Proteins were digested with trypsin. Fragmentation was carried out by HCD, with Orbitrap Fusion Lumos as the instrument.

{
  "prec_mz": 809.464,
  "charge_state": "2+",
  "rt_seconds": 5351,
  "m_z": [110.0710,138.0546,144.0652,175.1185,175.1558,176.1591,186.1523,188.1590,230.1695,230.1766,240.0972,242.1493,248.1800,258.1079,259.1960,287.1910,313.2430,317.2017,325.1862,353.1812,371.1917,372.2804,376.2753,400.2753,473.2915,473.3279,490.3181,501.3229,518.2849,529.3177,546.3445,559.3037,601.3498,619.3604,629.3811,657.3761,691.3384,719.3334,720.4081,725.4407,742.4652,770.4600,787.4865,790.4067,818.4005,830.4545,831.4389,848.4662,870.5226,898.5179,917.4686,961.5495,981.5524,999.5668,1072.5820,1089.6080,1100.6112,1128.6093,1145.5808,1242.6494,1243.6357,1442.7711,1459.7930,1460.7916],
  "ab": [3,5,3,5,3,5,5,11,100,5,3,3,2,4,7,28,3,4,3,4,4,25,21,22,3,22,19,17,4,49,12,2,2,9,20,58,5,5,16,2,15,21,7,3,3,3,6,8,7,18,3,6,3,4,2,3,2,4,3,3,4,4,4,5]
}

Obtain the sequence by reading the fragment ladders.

The precursor at m/z 809.464, charge 2+, has a neutral mass of 1616.913 Da.

Starting from water plus a proton (19.018), the y series reads from the C-terminus:
y1 376.2753: +357.2575 = K(+229.16)
y2 490.3181: +114.0428 = N
y3 619.3604: +129.0423 = E
y4 720.4081: +101.0477 = T
y5 848.4662: +128.0581 = Q
y6 961.5495: +113.0833 = L/I
y7 1089.6080: +128.0585 = Q
Spacing between the final y ion and MH+: 528.31 = tentatively L/I + W, after taking off the terminal +229.16, order unknown

For the b series, read from the N-terminus and start from a proton (1.007):
b1 287.1910: +286.1837 = G with the terminal +229.16
b2 400.2753: +113.0843 = L/I
b3 529.3177: +129.0424 = E
b4 657.3761: +128.0584 = Q
b5 770.4600: +113.0839 = L/I
b6 898.5179: +128.0579 = Q
b7 999.5668: +101.0489 = T
b8 1128.6093: +129.0425 = E
b9 1242.6494: +114.0401 = N
Last b -> MH+ - H2O (whole peptide): 357.26 = K(+229.16)

matched_peptide = [TMT6plex]-GLEQLQTENK[TMT6plex]; calculated_mass = 1616.914 Da. Note that the steps do not separate L from I.

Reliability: 0.99
Ion assignments: 376.2753 = y1, 490.3181 = y2, 619.3604 = y3, 720.4081 = y4, 848.4662 = y5, 961.5495 = y6, 1089.6080 = y7, 287.1910 = b1, 400.2753 = b2, 529.3177 = b3, 657.3761 = b4, 770.4600 = b5, 898.5179 = b6, 999.5668 = b7, 1128.6093 = b8, 1242.6494 = b9, 473.2915 = y2-NH3, 601.3498 = y3-H2O, 830.4545 = y5-H2O, 831.4389 = y5-NH3, 1072.5820 = y7-NH3, 981.5524 = b7-H2O, 259.1960 = a1, 372.2804 = a2, 501.3229 = a3, 629.3811 = a4, 742.4652 = a5, 870.5226 = a6, 1100.6112 = a8, 240.0972 = internal EQ-H2O, 242.1493 = internal QL, 258.1079 = internal EQ, 353.1812 = internal LEQ-H2O, 371.1917 = internal LEQ, 230.1695 = cleaved tag